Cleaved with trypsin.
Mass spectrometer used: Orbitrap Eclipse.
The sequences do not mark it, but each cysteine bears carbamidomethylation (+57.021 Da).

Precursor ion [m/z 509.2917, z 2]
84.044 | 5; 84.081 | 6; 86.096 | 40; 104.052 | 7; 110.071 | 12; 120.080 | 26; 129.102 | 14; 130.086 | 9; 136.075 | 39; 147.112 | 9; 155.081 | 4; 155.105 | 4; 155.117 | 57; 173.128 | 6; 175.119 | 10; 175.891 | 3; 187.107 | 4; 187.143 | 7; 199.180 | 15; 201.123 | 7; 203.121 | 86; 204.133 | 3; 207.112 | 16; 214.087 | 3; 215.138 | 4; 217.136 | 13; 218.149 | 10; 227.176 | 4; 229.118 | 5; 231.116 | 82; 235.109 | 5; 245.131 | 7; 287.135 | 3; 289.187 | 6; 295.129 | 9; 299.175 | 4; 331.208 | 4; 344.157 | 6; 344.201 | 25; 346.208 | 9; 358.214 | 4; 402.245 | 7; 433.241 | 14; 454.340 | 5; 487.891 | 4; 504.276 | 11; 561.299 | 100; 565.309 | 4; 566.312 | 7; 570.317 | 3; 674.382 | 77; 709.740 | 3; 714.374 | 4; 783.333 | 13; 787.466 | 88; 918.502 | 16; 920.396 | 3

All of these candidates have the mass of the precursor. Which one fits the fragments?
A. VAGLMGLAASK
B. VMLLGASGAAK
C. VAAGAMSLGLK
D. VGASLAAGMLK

Select B (VMLLGASGAAK). Matches (b and y ions) = 2 for A, 12 for B, 3 for C and 3 for D.

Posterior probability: 0.99
Peak labels:
ion	m/z
y1	147.112
y2	218.149
y3	289.187
y4	346.208
y5	433.241
y6	504.276
y7	561.299
y8	674.382
y9	787.466
y10	918.502
b2	231.116
b3	344.201
y1-H2O	129.102
y1-NH3	130.086
y2-NH3	201.123
a2	203.121
internal-LL-CO	199.180
internal-ML-CO	217.136
internal-LL	227.176
internal-ML	245.131
internal-ASGA	287.135
internal-MLL	358.214
immonium K-NH3	84.081
immonium L/I	86.096
immonium M	104.052